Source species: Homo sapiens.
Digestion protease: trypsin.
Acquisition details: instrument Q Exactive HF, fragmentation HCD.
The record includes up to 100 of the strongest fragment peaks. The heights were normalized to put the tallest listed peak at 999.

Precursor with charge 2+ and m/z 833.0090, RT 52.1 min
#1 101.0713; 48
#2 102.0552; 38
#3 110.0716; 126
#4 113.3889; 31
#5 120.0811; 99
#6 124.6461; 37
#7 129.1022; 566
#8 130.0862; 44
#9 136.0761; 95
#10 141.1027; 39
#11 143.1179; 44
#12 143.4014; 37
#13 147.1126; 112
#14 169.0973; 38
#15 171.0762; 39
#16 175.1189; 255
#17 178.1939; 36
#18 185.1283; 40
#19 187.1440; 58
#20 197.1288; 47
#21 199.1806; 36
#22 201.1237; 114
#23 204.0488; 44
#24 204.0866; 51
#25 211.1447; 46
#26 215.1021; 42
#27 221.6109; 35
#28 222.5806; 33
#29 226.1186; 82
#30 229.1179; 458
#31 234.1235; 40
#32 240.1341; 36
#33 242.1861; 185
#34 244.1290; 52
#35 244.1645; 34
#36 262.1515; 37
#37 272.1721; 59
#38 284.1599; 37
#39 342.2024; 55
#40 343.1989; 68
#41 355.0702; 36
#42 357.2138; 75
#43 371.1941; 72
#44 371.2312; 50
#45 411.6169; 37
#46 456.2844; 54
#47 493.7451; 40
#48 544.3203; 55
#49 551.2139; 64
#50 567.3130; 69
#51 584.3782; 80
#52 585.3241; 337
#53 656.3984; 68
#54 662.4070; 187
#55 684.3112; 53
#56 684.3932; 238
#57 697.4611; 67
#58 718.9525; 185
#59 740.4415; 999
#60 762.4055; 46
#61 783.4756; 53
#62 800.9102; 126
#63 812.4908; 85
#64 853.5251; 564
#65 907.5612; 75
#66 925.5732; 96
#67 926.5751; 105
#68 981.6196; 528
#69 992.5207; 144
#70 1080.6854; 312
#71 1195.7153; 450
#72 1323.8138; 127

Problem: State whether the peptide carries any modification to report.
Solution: No.

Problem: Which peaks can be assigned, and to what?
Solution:
175.1189: y(1) +R
544.3203: y(4) +QLQ
740.4415: y(6) +PV
853.5251: y(7) +L
981.6196: y(8) +K
1080.6854: y(9) +V
1195.7153: y(10) +D
1323.8138: y(11) +K
662.4070: y(11)(2+)
718.9525: y(12)(2+) +I
783.4756: y(13)(2+) +E
229.1179: b(2) +VE
342.2024: b(3) +I
585.3241: b(5) +KD
684.3932: b(6) +V
812.4908: b(7) +K
925.5732: b(8) +L
567.3130: b(5)-H2O
907.5612: b(8)-H2O
201.1237: a(2)
656.3984: a(6)
197.1288: int. PV
211.1447: int. LP
215.1021: int. DV
242.1861: int. IK
244.1290: int. KD
343.1989: int. KDV
357.2138: int. IKD
371.2312: int. EIK
456.2844: int. IKDV
101.0713: imm(Q)
102.0552: imm(E)
926.5751: b(8) M+1

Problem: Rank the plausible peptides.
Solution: VEIKDVKLPVQLQR, probability 99%

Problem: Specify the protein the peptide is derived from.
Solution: Stomatin (STOM, P27105), residues 192 to 205.

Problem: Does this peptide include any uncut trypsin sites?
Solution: 2, located after K4 and K7.

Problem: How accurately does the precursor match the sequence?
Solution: Computed m/z 833.0065, giving +3.0 ppm error.

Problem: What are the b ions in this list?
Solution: b2, b3, b5, b6, b7 and b8.